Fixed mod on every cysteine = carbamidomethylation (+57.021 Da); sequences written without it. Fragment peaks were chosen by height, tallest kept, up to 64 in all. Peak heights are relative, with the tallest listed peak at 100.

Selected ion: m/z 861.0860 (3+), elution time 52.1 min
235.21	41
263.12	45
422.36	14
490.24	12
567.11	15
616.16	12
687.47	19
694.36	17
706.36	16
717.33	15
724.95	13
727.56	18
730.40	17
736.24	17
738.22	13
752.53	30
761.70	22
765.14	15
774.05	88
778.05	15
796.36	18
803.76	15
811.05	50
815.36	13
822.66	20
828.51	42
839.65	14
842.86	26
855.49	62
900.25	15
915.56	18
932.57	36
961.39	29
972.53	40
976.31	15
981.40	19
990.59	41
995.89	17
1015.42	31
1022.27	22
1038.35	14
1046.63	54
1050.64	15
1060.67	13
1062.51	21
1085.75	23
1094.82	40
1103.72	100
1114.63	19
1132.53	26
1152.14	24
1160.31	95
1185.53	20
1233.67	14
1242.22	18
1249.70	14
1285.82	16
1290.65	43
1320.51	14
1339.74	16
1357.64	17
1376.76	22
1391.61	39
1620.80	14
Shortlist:
  VYINLDKDTKTGTCGYCGLQFK - 99%
Elemental formula: C113H177N29O36S2
Calculated monoisotopic mass: 2580.2352 Da
Precursor error: +0.4 ppm
Explained intensity: 58%
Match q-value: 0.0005
Source protein: NADH dehydrogenase [ubiquinone] iron-sulfur protein 6, mitochondrial (NDUFS6, A0A6J0TWA4)
Residues the ladder does not order: V1-Y2, L5-D6, K7-D8, G15-Y16, G18-L19, Q20-K22
Peaks accounted for:
235.21 → a2
263.12 → b2
422.36 → y3
490.24 → b4
567.11 → y9^2+
687.47 → y12-H2O^2+
736.24 → y19^3+
752.53 → y6
774.05 → y20^3+
811.05 → y14^2+
828.51 → b7-H2O or y21^3+
855.49 → parent-H2O^3+
915.56 → y7 or b16^2+
932.57 → y16^2+
961.39 → b8
972.53 → y8
995.89 → b17^2+
1046.63 → y18^2+
1062.51 → b9
1103.72 → y19^2+
1132.53 → y9
1160.31 → y20^2+
1233.67 → y10
1290.65 → y11
1391.61 → y12
1620.80 → y14

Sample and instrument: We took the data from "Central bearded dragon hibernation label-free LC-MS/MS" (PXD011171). The sample was sourced from Pogona vitticeps. The protease here was trypsin. These spectra were measured on Orbitrap Fusion Lumos. Fragments were measured at unit resolution, so match them within 0.5 m/z.